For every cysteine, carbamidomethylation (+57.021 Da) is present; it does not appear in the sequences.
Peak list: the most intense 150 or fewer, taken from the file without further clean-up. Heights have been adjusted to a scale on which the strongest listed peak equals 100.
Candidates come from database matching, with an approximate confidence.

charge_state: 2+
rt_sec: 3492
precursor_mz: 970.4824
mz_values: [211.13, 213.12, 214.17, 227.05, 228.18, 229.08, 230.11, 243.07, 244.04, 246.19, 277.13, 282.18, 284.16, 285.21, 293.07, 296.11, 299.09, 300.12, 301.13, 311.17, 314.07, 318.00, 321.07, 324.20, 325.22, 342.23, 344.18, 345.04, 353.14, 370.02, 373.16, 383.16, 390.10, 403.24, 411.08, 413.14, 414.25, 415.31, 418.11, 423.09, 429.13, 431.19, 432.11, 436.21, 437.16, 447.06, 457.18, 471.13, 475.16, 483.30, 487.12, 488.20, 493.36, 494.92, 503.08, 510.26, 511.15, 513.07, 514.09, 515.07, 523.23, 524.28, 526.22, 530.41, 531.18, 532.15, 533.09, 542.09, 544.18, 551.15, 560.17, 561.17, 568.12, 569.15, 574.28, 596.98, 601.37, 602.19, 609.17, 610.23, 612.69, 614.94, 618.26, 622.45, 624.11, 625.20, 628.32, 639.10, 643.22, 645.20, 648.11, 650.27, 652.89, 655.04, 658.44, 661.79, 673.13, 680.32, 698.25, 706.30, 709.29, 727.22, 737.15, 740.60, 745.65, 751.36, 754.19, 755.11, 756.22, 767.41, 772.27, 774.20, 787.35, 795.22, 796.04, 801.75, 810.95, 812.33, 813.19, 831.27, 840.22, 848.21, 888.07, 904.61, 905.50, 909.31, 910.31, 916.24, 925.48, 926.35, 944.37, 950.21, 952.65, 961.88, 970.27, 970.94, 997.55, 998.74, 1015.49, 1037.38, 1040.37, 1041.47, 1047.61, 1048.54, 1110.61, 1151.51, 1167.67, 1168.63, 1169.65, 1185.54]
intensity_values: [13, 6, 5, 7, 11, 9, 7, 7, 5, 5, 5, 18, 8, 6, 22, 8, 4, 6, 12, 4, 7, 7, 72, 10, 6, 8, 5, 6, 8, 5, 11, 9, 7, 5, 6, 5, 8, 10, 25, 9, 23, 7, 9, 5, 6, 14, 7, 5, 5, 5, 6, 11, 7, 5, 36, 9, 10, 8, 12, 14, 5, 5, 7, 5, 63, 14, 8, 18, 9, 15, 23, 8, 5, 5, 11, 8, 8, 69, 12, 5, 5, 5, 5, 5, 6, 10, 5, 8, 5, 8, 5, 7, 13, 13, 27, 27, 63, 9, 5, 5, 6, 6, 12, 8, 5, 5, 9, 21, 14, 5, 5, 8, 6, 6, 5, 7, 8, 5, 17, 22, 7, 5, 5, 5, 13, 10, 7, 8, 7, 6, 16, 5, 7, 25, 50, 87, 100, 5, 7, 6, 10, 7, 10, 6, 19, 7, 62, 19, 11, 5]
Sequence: ESDDLLVKDGLHWWNI (99%)
Elemental formula: C89H130N22O27 | Calculated monoisotopic mass: 1938.9476 Da | Intensity explained: 13% | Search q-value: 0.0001 | Organism: Bacillus subtilis | Measured neutral mass: 1938.950 Da | Order not shown by the fragments: E1-D4, G10-L11, N15-I16
What each peak is: 246.19: y2, 432.11: y3, 618.26: y4, 925.48: y7, 1040.37: y8, 447.06: b4, 560.17: b5, 673.13: b6, 772.27: b7, 1015.49: b9, 1185.54: b11, 1151.51: y9-NH3, 314.07: b3-H2O, 429.13: b4-H2O, 542.09: b5-H2O, 754.19: b7-H2O, 645.20: a6, 561.17: b5 isotope, 926.35: y7 isotope, 1041.47: y8 isotope

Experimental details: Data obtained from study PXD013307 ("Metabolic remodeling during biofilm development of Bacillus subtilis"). The sample material stems from Bacillus subtilis subsp. subtilis NCIB 3610 = ATCC 6051 = DSM 10. Conditions of this sample: strain: NCIB 3610; material: pellicle biofilm cells; time: 32 h. Peptides were produced with trypsin as the protease. Ion dissociation was performed by HCD. Fragment tolerance: 0.5 m/z.